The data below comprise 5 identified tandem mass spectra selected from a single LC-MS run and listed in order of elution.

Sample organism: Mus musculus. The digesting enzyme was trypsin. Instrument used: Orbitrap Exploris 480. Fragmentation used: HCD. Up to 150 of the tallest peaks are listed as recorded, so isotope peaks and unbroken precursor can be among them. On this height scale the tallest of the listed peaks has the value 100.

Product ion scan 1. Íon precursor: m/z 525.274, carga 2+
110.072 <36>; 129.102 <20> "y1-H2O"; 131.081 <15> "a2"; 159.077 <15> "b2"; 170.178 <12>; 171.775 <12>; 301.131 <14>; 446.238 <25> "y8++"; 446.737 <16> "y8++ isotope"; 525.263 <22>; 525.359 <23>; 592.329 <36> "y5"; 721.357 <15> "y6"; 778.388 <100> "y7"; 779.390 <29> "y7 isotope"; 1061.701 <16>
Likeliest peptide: SAIGEGMTRK
Confidence: strong, 90%
Elemental formula: C42H76N14O15S
Bonds covered: 4 of 9
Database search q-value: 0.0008
Measured neutral mass: 1048.533 Da

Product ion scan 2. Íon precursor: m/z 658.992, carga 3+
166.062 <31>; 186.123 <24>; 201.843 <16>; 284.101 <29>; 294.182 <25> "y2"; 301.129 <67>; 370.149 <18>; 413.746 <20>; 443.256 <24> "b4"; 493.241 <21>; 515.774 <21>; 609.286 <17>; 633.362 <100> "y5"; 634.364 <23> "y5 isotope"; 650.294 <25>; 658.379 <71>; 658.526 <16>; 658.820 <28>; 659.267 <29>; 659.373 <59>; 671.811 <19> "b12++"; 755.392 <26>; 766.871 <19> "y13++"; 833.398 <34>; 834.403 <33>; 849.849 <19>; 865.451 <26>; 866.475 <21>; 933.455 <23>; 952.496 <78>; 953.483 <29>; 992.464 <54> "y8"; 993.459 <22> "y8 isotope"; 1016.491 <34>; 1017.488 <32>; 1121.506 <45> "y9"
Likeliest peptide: KEGKPTNVEEDDPELFK
Confidence: strong, 90%
Elemental formula: C86H135N21O32
Bonds covered: 5 of 16
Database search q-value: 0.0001
Source protein: DnaJ homolog subfamily C member 8 (Dnajc8, Q6NZB0)
Organism: Mus musculus
Measured neutral mass: 1973.954 Da

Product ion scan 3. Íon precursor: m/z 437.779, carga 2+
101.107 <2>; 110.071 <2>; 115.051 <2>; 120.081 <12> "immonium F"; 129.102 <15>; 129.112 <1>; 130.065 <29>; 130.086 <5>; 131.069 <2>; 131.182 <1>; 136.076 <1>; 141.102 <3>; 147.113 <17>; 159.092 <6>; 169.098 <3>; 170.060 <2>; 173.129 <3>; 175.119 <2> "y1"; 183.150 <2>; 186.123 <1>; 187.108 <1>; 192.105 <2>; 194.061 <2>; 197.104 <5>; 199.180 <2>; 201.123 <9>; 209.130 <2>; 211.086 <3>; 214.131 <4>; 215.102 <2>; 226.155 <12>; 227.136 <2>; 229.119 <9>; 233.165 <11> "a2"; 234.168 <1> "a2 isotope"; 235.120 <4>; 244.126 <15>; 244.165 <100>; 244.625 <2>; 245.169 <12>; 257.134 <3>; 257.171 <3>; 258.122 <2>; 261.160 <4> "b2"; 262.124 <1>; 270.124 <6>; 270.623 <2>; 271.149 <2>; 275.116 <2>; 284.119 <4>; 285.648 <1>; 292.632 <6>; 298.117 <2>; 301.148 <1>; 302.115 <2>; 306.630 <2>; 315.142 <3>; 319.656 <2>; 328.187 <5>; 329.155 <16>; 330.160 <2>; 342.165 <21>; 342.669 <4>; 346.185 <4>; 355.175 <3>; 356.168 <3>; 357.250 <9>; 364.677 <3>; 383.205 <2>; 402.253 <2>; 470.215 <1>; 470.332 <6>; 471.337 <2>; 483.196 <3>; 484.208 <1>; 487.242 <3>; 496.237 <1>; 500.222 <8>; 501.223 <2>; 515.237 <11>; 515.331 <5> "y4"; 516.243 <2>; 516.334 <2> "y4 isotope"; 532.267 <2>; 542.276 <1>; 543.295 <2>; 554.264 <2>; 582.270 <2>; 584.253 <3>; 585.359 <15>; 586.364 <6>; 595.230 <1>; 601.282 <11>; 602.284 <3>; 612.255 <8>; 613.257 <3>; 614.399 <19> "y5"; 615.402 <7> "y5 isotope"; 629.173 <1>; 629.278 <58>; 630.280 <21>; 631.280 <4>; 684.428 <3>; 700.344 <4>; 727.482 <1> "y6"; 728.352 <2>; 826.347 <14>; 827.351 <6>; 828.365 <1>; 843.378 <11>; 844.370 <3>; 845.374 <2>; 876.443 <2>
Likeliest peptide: FIVIQVR
Confidence: strong, 90%
Elemental formula: C42H71N11O9
Bonds covered: 4 of 6
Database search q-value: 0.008
Source protein: Rho GTPase-activating protein 18 (Arhgap18, Q8K0Q5)
Organism: Mus musculus
Measured neutral mass: 873.543 Da

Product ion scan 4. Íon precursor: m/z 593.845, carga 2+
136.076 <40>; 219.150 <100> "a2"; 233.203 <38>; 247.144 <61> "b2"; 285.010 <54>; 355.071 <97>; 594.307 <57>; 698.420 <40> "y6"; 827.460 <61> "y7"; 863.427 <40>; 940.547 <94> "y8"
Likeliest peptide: FVIEVDVIPR
Confidence: strong, 90%
Elemental formula: C56H91N13O15
Bonds covered: 3 of 9
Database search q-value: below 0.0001
Source protein: Sterile alpha motif domain-containing protein 9-like (Samd9l, Q69Z37)
Organism: Mus musculus
Measured neutral mass: 1185.675 Da

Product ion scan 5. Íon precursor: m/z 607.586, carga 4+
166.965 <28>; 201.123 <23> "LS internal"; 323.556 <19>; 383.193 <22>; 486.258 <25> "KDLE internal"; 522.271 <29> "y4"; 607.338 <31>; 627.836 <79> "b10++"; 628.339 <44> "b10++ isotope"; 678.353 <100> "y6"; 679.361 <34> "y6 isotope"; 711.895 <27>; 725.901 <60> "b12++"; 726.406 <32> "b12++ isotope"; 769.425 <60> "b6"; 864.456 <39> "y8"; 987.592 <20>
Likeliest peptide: REEIQLKDLEPVLSVGVFNNK
Confidence: strong, 90%
Elemental formula: C108H179N29O34
Bonds covered: 6 of 20
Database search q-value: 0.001
Source protein: Torsin-1B (Tor1b, Q9ER41)
Organism: Mus musculus
Measured neutral mass: 2426.315 Da